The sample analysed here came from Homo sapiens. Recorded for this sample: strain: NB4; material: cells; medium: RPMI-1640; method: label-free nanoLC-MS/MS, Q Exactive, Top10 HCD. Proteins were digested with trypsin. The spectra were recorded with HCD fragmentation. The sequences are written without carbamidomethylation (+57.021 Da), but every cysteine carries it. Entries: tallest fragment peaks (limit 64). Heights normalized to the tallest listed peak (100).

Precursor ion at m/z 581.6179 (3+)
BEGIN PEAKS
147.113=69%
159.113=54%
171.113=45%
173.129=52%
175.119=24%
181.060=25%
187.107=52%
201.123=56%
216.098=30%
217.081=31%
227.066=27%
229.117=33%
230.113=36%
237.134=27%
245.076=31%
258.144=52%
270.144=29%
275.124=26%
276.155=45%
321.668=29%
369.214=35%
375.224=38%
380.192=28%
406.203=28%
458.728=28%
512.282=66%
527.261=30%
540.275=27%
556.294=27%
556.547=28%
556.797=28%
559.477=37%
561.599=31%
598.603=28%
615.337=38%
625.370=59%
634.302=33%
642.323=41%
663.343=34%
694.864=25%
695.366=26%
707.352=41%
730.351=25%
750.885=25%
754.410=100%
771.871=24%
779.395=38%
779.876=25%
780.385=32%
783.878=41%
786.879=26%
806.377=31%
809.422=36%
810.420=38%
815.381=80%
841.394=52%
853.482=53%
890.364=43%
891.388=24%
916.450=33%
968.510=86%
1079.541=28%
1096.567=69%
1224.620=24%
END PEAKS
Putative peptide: IGSCTQQDVELHVQ(+0.98)K
Probability correct: 0.99
PTMs: deamidation on Q14
Calculated monoisotopic mass: 1741.8305 Da
Share of listed intensity explained: 41%
Bonds covered: 14 of 14
From protein: Aspartate--tRNA ligase, cytoplasmic (DARS1, P14868)
Position in protein: 127-141
Organism: Homo sapiens
Measured neutral mass: 1741.832 Da
Residues whose order the peaks leave open: none
Explained peaks: y1 147.113, b2 171.113, b3 258.144, y2 276.155, y3 375.224, internal ELH 380.192, y4 512.282, y9-17^2 540.275, y5 625.370, y11^2 663.343, y6 754.410, y13^2 786.879, y14-18^2 806.377, y14^2 815.381, y7 853.482, b8 890.364, y8 968.510, y9-17 1079.541, y9 1096.567, y10 1224.620